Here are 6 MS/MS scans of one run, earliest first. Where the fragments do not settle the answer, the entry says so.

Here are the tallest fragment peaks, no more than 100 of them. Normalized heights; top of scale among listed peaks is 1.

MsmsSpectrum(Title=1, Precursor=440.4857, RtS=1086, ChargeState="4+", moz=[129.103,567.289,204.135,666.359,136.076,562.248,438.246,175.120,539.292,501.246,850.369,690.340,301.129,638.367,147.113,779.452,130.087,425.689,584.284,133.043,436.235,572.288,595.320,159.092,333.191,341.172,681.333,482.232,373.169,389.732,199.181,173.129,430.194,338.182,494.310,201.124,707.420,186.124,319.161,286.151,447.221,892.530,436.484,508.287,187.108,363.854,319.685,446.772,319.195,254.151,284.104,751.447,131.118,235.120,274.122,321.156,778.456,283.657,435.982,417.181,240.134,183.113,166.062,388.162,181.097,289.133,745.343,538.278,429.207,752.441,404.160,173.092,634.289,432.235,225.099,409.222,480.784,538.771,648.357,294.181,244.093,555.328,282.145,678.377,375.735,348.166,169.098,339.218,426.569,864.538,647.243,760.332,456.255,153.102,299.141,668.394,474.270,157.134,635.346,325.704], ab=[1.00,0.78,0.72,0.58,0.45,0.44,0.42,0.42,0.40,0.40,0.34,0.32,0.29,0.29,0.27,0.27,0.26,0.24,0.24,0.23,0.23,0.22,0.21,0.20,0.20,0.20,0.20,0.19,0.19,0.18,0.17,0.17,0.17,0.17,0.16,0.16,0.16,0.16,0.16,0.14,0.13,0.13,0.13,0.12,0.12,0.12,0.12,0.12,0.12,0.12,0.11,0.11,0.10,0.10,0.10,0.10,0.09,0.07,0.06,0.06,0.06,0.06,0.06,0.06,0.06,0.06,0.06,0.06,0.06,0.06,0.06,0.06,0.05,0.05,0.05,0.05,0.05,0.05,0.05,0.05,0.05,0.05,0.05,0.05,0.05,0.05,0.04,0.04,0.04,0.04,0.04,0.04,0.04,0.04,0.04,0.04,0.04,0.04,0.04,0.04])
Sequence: QGIREVILC[Carbamidomethyl]KDQDGK
Confidence: very strong
Calculated monoisotopic mass: 1757.9094 Da; Precursor mass error: +2.4 ppm; Intensity explained: 54%; Backbone bonds with an ion: 9 of 14; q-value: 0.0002
Peak labels:
m/z 147.113: y1+
m/z 204.135: y2+
m/z 319.161: y3+
m/z 447.221: y4+
m/z 562.248: y5+
m/z 690.340: y6+
m/z 850.369: y7+
m/z 425.689: y7++
m/z 482.232: y8++
m/z 538.771: y9++
m/z 438.246: b11+++
m/z 538.278: b14+++
m/z 129.103: y1-H2O+
m/z 130.087: y1-NH3+
m/z 186.124: y2-H2O+
m/z 187.108: y2-NH3+
m/z 429.207: y4-H2O+
m/z 430.194: y4-NH3+
m/z 417.181: y7-NH3++
m/z 282.145: b3-NH3+
m/z 567.289: b5-NH3+
m/z 283.657: b5-H2O++
m/z 666.359: b6-NH3+
m/z 333.191: b6-H2O++
m/z 778.456: b7-H2O+
m/z 779.452: b7-NH3+
m/z 389.732: b7-H2O++
m/z 892.530: b8-NH3+
m/z 446.772: b8-NH3++
m/z 435.982: precursor-H2O++++
m/z 436.235: precursor-NH3++++
m/z 244.093: DQ internal
m/z 274.122: LC[Carbamidomethyl] internal
m/z 286.151: RE internal
m/z 289.133: C[Carbamidomethyl]K internal
m/z 404.160: C[Carbamidomethyl]KD internal
m/z 456.255: GIRE internal
m/z 133.043: C(cam) immonium
m/z 436.484: precursor-NH3++++ 13C

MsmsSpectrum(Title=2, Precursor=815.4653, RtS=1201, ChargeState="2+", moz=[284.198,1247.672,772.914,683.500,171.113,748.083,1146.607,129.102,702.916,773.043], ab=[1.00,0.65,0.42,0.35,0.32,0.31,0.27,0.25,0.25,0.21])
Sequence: VAIVTGANTGIGKETAK
Confidence: strong
Calculated monoisotopic mass: 1628.9097 Da; Precursor mass error: +3.9 ppm; Intensity explained: 62%; Backbone bonds with an ion: 4 of 16; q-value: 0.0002
Peak labels:
m/z 1146.607: y12+
m/z 1247.672: y13+
m/z 171.113: b2+
m/z 284.198: b3+
m/z 129.102: y1-H2O+

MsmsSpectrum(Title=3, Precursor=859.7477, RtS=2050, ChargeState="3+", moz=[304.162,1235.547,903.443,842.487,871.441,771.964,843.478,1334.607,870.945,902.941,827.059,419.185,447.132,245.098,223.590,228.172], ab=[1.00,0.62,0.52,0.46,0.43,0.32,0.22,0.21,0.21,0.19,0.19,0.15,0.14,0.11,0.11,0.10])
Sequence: VKDTDDVPM[Oxidation]ILVGNKC[Carbamidomethyl]DLEDER
Confidence: strong
Calculated monoisotopic mass: 2576.2098 Da; Precursor mass error: +4.4 ppm; Intensity explained: 48%; Backbone bonds with an ion: 6 of 21; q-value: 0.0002
Peak labels:
m/z 304.162: y2+
m/z 419.185: y3+
m/z 1235.547: y10+
m/z 1334.607: y11+
m/z 902.941: y15++
m/z 228.172: b2+
m/z 245.098: PM[Oxidation] internal

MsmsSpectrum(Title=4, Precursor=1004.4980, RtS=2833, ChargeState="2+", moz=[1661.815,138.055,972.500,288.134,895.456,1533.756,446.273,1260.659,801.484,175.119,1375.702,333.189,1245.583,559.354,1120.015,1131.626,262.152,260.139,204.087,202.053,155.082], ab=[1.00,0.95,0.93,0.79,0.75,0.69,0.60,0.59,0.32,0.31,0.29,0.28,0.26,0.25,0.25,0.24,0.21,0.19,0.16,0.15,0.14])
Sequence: AM[Oxidation]KGAGTDEGC[Carbamidomethyl]LIEILASR
Confidence: very strong
Calculated monoisotopic mass: 2006.9765 Da; Precursor mass error: +2.5 ppm; Intensity explained: 71%; Backbone bonds with an ion: 12 of 18; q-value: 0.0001
Peak labels:
m/z 175.119: y1+
m/z 262.152: y2+
m/z 333.189: y3+
m/z 446.273: y4+
m/z 559.354: y5+
m/z 801.484: y7+
m/z 1131.626: y10+
m/z 1260.659: y11+
m/z 1375.702: y12+
m/z 1533.756: y14+
m/z 1661.815: y16+
m/z 895.456: y17++
m/z 155.082: b2-CH4SO+
m/z 972.500: precursor-CH4SO++

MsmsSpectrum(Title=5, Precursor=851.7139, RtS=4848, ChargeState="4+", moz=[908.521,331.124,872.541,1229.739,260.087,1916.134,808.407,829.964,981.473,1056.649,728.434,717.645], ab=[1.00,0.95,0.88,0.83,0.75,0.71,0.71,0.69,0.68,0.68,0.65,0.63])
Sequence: SGDAPLTVNELGTAYVSATTGAVATALGLNALTKR
Confidence: weak
Peak labels:
m/z 1056.649: y10+
m/z 728.434: y15++
m/z 908.521: y19++
m/z 260.087: b3+
m/z 331.124: b4+

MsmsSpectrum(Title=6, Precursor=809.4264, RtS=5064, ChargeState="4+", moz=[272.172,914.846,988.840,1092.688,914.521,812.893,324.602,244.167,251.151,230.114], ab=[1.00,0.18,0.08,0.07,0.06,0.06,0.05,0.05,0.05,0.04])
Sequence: GATQQILDEAERSLHDALC[Carbamidomethyl]VLAQTVKDPR
Confidence: weak
Peak labels:
m/z 272.172: y2+
m/z 914.521: y8+
m/z 230.114: b3+
m/z 251.151: LH internal

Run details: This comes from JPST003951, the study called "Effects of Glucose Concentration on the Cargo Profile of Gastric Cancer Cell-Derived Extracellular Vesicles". Material from Mus musculus was analysed. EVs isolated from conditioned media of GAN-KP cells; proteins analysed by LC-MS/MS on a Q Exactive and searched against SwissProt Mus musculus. Peptides were produced with trypsin as the protease. The measurements were made on Q Exactive.